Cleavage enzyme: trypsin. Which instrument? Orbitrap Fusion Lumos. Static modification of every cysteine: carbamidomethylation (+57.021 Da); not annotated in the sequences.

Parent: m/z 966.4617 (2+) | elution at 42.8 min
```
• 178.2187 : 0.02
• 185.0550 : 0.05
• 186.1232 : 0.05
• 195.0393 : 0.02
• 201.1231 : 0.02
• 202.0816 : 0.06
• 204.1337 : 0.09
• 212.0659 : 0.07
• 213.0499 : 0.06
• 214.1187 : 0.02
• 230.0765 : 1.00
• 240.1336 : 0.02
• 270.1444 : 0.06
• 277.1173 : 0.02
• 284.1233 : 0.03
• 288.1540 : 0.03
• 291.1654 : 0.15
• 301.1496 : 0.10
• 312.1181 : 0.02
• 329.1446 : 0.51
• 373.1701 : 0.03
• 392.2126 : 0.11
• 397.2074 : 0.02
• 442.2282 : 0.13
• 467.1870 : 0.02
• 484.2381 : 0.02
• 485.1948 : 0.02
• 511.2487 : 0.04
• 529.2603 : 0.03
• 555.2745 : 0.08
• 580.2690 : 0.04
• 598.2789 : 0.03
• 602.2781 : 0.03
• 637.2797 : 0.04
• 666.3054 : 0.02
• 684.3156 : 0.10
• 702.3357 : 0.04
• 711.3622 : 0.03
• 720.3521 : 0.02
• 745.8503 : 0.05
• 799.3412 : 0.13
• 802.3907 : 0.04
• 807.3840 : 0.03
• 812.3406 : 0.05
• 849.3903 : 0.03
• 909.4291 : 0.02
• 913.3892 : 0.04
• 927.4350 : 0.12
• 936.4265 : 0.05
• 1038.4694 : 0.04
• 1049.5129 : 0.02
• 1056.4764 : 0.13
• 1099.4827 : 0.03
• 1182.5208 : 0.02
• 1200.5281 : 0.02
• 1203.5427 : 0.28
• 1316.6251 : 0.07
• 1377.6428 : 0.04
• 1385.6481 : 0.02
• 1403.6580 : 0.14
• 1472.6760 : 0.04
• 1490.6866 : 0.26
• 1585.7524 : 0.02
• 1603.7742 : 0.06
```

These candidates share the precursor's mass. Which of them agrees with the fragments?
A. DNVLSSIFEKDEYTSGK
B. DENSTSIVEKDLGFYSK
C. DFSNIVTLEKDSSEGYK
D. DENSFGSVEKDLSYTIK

A
Matched b and y ions stand at 22 for A, 1 for B, 0 for C and 0 for D.

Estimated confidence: high, 99%
Peak labels:
  230.0765 b2
  329.1446 b3
  1203.5427 y10
  1490.6866 y13
  291.1654 y3
  1403.6580 y12
  1056.4764 y9
  799.3412 y7
  442.2282 b4
  927.4350 y8
  392.2126 y4
  301.1496 a3
  684.3156 y6
  204.1337 y2
  555.2745 y5
  1316.6251 y11
  212.0659 b2-H2O
  1603.7742 y14
  213.0499 b2-NH3
  202.0816 a2
  270.1444 int. LSS-H2O
  745.8503 y13^2
  186.1232 y2-H2O
  1377.6428 b12
  702.3357 y12^2
  511.2487 b5-H2O
  1472.6760 y13-H2O
  802.3907 y14^2
  1038.4694 y9-H2O
  711.3622 b7-H2O
  529.2603 b5
  373.1701 int. EKD
  598.2789 b6-H2O
  602.2781 y10^2
  288.1540 int. LSS
  277.1173 int. FE
  214.1187 int. NV
  201.1231 int. LS
  1385.6481 y12-H2O
  666.3054 y6-H2O
  909.4291 y8-H2O
  312.1181 b3-NH3
  1585.7524 y14-H2O